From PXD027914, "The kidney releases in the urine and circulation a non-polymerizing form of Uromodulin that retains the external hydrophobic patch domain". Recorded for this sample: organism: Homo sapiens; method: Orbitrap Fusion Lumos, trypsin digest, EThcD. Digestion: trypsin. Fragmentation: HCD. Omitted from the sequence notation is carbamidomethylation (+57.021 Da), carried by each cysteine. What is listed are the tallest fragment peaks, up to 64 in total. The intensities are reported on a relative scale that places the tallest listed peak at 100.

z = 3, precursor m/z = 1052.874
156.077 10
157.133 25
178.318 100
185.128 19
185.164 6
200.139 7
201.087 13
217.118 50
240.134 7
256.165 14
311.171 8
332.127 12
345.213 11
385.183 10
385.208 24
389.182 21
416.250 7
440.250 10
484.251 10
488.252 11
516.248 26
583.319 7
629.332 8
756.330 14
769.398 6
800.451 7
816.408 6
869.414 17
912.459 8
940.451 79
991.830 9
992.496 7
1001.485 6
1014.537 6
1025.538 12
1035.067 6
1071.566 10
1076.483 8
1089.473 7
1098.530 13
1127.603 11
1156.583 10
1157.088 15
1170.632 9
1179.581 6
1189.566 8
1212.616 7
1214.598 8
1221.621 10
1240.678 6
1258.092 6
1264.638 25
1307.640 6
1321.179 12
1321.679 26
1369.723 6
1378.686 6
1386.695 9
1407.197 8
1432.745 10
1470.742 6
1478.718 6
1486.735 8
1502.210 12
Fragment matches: y2 (217.118), y3 (345.213), y4 (416.250), y8 (800.451), y11 (1127.603), y12 (1240.678), y13 (1369.723), y23++ (1264.638), y24++ (1321.179), y25++ (1386.695), y27++ (1486.735), b2 (185.128), b3 (256.165), b4 (385.208), b5 (516.248), b6 (629.332), b10 (1089.473), b22++ (1214.598), b27++ (1470.742), y22-NH3++ (1212.616), a2 (157.133), a5 (488.252), int AEM (332.127), y24++ isotope (1321.679)
Best hit: AIAEMISEEDLKEAEKELAQQALAEAKPT, 0.99
Chemical formula: C135H226N34O50S
Calculated monoisotopic mass: 3155.5908 Da
Intensity explained: 39%
Bond coverage: 14 of 28